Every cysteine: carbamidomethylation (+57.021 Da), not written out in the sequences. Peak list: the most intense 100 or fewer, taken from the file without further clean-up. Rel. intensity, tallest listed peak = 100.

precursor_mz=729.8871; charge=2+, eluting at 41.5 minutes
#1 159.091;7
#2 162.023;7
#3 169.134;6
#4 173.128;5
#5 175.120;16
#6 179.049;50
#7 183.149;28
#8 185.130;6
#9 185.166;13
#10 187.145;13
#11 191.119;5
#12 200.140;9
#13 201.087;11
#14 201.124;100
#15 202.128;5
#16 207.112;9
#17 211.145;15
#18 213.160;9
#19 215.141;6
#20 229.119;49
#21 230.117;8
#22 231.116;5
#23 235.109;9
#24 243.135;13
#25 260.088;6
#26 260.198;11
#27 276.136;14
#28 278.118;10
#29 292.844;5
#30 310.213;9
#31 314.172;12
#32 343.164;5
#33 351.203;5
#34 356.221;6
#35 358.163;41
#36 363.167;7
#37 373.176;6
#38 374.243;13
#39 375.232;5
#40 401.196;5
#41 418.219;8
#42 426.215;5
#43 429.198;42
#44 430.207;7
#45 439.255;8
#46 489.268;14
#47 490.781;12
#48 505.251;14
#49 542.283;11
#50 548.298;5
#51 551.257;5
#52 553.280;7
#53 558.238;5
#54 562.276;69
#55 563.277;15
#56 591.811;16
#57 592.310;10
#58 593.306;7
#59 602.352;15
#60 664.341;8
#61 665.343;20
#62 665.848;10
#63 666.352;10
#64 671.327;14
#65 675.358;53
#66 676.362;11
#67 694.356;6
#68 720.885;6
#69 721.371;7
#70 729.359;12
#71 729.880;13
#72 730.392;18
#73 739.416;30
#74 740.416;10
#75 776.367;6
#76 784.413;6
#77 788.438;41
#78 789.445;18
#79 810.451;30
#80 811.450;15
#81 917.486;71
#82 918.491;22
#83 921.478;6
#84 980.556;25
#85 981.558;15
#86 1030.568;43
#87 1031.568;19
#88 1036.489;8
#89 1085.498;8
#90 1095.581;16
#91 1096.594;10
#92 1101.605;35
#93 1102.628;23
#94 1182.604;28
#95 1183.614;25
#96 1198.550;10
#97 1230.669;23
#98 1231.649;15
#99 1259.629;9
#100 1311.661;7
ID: DIEALELIGSGWR
Confidence: secure, 99%
Modifications: none
Chemical formula: C65H103N17O21
Share of listed intensity explained: 50%
Neutral mass: 1457.760 Da
Stretches of unproven order: D1-I2, G11-W12
Fragment assignments:
- 159.091: immonium W
- 175.120: y_1
- 185.130: internal AL
- 201.087: internal EA
- 201.124: a_2
- 202.128: a_2 iso1
- 215.141: internal IE-CO
- 229.119: b_2
- 243.135: internal IE
- 314.172: internal IEA
- 356.221: internal LEL
- 358.163: b_3
- 401.196: y_3-NH3
- 418.219: y_3
- 429.198: b_4
- 505.251: y_4
- 542.283: b_5
- 562.276: y_5
- 563.277: y_5 iso1
- 671.327: b_6
- 675.358: y_6
- 676.362: y_6 iso1
- 720.885: precursor-H2O(2+)
- 721.371: precursor-NH3(2+)
- 729.880: precursor(2+)
- 784.413: b_7
- 788.438: y_7
- 789.445: y_7 iso1
- 917.486: y_8
- 918.491: y_8 iso1
- 1030.568: y_9
- 1031.568: y_9 iso1
- 1101.605: y_10

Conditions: Sample details: organism: Plasmodium falciparum; strain: NF54; extract: streptavidin pull-down of biotinylated proteins; method: nanoLC-MS/MS Orbitrap Exploris 480 DDA positive mode. The proteins underwent trypsin digestion. Fragmentation was carried out by HCD.